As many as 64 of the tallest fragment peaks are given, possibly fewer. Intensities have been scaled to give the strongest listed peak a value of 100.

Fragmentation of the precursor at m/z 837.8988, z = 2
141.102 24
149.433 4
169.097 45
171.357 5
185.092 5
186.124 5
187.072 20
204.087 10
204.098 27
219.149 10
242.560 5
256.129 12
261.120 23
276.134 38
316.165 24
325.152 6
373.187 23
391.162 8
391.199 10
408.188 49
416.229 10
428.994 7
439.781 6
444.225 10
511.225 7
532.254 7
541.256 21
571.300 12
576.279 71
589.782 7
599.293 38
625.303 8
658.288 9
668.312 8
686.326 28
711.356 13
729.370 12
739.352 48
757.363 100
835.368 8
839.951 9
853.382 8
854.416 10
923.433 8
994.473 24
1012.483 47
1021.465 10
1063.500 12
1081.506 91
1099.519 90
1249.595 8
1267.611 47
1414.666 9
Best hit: VFGTGHSAPSASPAFGAN
P(correct): 99%
Alternative assignments: none
Modifications: none; Chemical formula: C74H107N21O24; Theoretical neutral mass: 1673.7798 Da; Explained intensity: 87%; Bonds covered: 9 of 17; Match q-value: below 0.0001; Protein: Nuclear pore complex protein Nup153 (Nup153, E9Q3G8); Residues: 1292-1309; Protein's organism: Mus musculus
Matched peaks:
  204.098 y2
  261.120 y3
  408.188 y4
  576.279 y6
  599.293 b6
  686.326 b7
  757.363 b8
  854.416 b9
  1012.483 b11
  1099.519 b12
  1267.611 b14
  1414.666 b15
  187.072 y2-NH3
  391.162 y4-NH3
  444.225 b5-H2O
  668.312 b7-H2O
  739.352 b8-H2O
  923.433 b10-H2O
  994.473 b11-H2O
  1081.506 b12-H2O
  541.256 b12-H2O^2
  589.782 b13-H2O^2
  1249.595 b14-H2O
  625.303 b14-H2O^2
  219.149 a2
  571.300 a6
  729.370 a8
  141.102 internal AP-CO
  169.097 internal AP
  185.092 internal PS
  256.129 internal SAP
  276.134 internal AFG
  316.165 internal PAF
  373.187 internal PAFG

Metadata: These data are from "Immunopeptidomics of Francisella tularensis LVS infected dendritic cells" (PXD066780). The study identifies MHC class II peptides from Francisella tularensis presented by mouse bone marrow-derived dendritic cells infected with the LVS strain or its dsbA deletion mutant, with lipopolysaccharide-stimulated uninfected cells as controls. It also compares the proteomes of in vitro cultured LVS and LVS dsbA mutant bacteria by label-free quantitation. There was no protease digestion in this experiment. Spectra from Q Exactive.